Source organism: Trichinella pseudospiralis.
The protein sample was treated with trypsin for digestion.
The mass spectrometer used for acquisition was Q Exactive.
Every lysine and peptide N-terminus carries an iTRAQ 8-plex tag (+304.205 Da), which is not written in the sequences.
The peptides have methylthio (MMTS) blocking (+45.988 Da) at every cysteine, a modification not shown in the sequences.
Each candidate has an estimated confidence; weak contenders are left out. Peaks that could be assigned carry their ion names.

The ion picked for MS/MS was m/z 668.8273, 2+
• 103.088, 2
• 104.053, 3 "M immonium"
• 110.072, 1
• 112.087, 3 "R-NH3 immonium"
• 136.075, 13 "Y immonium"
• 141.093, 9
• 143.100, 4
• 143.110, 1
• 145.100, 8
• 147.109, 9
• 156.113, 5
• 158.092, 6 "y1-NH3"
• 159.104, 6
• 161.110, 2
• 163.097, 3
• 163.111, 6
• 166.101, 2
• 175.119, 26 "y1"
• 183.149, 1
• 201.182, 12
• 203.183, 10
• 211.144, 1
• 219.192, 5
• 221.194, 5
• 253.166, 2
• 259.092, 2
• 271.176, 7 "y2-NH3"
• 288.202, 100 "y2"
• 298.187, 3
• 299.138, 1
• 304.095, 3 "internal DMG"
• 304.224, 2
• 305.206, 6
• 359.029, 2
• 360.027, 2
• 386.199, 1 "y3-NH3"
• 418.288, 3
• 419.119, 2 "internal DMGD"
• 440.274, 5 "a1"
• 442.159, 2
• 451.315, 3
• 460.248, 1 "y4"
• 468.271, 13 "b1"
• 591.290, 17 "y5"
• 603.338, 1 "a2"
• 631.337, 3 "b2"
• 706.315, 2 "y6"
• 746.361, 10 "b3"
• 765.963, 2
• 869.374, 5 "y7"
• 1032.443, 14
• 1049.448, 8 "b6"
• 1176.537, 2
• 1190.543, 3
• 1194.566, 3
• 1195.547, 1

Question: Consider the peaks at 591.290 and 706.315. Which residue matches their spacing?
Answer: The gap amounts to 115.025; the matching residue is aspartate (D) at residue mass 115.027.

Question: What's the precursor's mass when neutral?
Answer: With 1.00728 as the proton mass, (m/z − 1.00728) × 2 = 1335.640 Da.

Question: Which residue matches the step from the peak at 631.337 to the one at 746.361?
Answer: Here the gap is 115.024, a match for aspartate (D) with its residue mass of 115.027.

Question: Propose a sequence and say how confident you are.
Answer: YYDMGDIR - secure

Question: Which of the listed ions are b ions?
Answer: b1, b2, b3 and b6.

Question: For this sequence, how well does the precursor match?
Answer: The theoretical m/z is 668.8291, which gives an error of -2.6 ppm.

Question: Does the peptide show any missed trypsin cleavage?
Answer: Count: 0.